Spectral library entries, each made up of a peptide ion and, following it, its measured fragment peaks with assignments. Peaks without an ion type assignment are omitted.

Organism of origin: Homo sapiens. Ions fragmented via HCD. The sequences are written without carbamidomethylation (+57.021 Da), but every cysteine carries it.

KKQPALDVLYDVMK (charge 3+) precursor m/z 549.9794
(129.103 100) [b2 2+],(130.087 28) [y1-NH3],(136.076 72) [Imm-Y],(147.113 55) [y1],(377.224 19) [y3],(391.233 25) [b7 2+],(397.212 26) [internal-PALD],(492.252 29) [y4],(544.306 30) [parent-NH3 3+],(636.351 11) [b11 2+],
(655.316 83) [y5],(768.398 89) [y6],(781.463 11) [b7],(867.466 26) [y7],(982.494 32) [y8]
Confidence: 99%